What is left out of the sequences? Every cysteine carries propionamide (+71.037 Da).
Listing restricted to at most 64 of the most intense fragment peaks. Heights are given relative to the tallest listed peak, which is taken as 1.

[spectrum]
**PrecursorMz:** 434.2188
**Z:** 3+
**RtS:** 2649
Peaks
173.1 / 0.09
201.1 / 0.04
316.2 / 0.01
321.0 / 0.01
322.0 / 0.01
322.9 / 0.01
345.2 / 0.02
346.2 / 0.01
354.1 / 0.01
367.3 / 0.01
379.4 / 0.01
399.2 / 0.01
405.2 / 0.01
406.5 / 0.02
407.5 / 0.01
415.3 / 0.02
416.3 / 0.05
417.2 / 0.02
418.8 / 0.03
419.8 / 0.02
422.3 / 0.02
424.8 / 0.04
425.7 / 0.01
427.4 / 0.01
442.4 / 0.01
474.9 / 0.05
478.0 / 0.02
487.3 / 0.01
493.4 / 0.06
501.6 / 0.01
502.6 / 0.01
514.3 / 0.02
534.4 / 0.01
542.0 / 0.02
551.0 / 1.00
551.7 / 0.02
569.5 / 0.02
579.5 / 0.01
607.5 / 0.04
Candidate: SLDIDKDFGYK
How sure: confident
PTMs: none
Chemical formula: C59H89N13O20
Calculated monoisotopic mass: 1299.6347 Da
Matched peaks: 551.0 = y9++, 173.1 = a2+, 493.4 = y8++, 201.1 = b2+, 607.5 = y10++

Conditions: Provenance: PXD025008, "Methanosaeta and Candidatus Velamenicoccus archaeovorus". Recorded for this sample: run type: fraction series; organism: Methanosaeta and Candidatus Velamenicoccus archaeovorus (enrichment culture); material: cells; medium: methanogenic medium with limonene as carbon source; fraction: gel slice 02. Peptides were produced with trypsin as the protease. Spectra were acquired by CID fragmentation; the instrument was LTQ Orbitrap Velos. Expect fragment mass errors of up to 0.5 m/z.